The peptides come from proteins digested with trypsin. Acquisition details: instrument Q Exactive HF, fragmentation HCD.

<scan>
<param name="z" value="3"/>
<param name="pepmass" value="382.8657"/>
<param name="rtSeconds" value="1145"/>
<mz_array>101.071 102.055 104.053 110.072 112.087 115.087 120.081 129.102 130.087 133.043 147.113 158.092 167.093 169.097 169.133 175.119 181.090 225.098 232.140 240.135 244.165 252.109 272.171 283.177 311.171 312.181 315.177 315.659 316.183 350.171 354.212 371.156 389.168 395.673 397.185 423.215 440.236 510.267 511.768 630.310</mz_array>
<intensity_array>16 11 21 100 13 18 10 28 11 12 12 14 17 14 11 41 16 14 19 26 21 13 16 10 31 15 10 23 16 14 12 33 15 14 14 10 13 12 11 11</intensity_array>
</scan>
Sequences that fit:
- H[Carbamidomethyl]GHLQC[Carbamidomethyl]LPK	moderate
- HGH[Carbamidomethyl]LQC[Carbamidomethyl]LPK	very weak
These differ only in where the modification sits.
Precursor neutral mass: 1145.575 Da
Peak labels for the leading candidate: 147.113 [y1+] | 244.165 [y2+] | 252.109 [b2+] | 389.168 [b3+] | 630.310 [b5+] | 315.659 [b5++] | 395.673 [b6++] | 129.102 [y1-H2O+] | 130.087 [y1-NH3+] | 371.156 [b3-H2O+] | 167.093 [a1+] | 101.071 [Imm-Q] | 110.072 [Imm-H] | 133.043 [Imm-C(cam)]